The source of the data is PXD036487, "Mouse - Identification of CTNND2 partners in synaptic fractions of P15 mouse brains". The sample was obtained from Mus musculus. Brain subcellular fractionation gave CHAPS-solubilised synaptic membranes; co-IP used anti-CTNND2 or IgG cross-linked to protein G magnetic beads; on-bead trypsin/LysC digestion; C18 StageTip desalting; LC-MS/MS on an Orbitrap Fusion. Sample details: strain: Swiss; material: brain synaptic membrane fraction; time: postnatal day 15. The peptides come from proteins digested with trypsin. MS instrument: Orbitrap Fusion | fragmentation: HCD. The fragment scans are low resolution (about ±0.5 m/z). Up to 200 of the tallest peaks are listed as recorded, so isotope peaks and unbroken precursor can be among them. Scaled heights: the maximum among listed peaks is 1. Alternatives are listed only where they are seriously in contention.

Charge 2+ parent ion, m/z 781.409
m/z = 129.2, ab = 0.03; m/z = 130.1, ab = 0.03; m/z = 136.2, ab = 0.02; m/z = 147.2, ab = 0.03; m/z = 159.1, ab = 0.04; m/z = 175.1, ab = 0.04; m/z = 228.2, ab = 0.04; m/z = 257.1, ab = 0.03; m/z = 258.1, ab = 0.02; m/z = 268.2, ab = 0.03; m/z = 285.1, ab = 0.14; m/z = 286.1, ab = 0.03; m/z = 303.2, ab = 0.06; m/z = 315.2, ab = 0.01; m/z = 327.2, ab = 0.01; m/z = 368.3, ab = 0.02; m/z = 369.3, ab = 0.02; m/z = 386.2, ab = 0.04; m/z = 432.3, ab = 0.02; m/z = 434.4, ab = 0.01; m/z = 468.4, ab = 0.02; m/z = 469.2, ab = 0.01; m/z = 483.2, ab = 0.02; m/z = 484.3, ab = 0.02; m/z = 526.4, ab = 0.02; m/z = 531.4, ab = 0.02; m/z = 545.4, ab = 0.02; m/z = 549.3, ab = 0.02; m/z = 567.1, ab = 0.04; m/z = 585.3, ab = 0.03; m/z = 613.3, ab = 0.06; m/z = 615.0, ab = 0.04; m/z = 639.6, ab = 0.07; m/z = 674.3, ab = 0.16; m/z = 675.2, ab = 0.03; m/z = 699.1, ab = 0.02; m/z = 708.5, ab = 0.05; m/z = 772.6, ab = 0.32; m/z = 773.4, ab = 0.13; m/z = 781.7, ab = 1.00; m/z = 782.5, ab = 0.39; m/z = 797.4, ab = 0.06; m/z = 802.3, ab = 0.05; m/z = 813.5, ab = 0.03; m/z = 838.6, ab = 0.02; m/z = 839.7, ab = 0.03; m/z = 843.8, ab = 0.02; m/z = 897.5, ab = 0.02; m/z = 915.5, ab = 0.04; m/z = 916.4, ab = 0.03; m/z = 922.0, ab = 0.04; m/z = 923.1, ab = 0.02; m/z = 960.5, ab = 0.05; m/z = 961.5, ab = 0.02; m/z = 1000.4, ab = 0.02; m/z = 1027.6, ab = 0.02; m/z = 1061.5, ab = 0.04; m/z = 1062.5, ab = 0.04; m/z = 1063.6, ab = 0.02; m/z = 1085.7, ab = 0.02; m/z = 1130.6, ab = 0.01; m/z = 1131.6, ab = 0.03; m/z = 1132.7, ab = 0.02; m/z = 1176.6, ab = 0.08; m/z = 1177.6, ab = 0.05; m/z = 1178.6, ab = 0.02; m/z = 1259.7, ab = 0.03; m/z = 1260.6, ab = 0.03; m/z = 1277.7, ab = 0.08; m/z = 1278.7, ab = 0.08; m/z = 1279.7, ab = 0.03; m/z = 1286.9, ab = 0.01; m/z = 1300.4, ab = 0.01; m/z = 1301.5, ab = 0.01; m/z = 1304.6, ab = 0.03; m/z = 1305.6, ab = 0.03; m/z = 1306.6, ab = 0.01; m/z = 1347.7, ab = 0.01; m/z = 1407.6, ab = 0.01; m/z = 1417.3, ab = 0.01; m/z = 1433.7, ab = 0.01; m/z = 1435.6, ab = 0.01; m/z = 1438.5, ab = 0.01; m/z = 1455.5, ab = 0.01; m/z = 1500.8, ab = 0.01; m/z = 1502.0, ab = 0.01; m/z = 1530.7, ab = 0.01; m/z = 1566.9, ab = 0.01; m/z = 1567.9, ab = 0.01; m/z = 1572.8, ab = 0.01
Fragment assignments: 772.6 precursor-H2O++, 674.3 y5+, 285.1 b2+, 1277.7 y10+, 1278.7 y10+ iso1, 1176.6 y9+, 639.6 y10++, 303.2 y2+, 802.3 y6+, 1177.6 y9+ iso1, 1062.5 y8+, 386.2 b3+, 175.1 y1+, 915.5 y7+, 257.1 a2+, 675.2 y5+ iso1, 1000.4 b8-NH3+, 897.5 y7-H2O+, 545.4 y4+, 483.2 b4-NH3+, 368.3 b3-H2O+, 432.3 y3+, 1063.6 y8+ iso1, 1130.6 b9+
Leading candidate: FHTNFLKEIEQR 0.99
Mods: none
Monoisotopic mass: 1560.8049 Da
Share of listed intensity explained: 33%
Cleavages seen: 10 of 11
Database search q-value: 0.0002
Species: Mus musculus
Precursor neutral mass: 1560.803 Da
Residues the ladder does not order: F1-H2